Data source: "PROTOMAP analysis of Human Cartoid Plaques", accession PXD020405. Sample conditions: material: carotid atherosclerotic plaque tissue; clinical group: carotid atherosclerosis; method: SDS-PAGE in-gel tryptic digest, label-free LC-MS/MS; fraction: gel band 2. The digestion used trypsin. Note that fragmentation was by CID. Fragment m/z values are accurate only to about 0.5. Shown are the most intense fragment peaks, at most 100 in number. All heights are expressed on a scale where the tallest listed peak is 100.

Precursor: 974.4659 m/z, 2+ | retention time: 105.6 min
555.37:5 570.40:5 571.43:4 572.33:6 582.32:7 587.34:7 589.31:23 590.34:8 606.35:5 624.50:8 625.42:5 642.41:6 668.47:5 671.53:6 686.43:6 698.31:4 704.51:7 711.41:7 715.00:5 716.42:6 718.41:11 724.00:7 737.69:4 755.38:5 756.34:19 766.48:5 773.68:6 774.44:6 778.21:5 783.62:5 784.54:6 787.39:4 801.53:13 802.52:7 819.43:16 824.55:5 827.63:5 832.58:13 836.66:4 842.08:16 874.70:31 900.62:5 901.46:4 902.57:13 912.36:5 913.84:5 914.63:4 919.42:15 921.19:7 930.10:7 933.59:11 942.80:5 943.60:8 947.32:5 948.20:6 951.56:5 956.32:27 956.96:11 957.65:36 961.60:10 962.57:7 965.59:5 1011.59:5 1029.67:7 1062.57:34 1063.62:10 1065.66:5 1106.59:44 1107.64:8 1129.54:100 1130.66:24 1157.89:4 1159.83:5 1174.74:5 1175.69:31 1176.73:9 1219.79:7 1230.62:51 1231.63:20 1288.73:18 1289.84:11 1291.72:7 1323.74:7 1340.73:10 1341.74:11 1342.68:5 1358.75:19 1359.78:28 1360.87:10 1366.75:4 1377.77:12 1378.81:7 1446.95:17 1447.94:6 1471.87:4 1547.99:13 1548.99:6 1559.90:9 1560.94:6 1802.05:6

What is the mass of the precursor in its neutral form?
Neutral mass = 2 × (m/z − 1.00728) = 1946.917 Da.

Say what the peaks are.
582.32 (y(5)); 756.34 (y(6)); 919.42 (y(7)); 1129.54 (y(9)); 1230.62 (y(10)); 1358.75 (y(11)); 1471.87 (y(12)); 590.34 (b(5)); 718.41 (b(6)); 819.43 (b(7)); 1029.67 (b(9)); 1366.75 (b(11)); 1340.73 (y(11)-18); 572.33 (b(5)-18); 801.53 (b(7)-18); 1011.59 (b(9)-18); 1174.74 (b(10)-18); 1175.69 (b(10)-17); 965.59 (precursor-18(2+)); 1130.66 (y(9) M+1); 1176.73 (b(10)-17 M+1); 1231.63 (y(10) M+1)

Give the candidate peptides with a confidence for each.
1. FEVTLQTPLYC[+71.0371]SM[+15.9949]NSK [probable, 90%]

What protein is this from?
CD109 antigen (CD109, Q6YHK3), residues 229 to 244.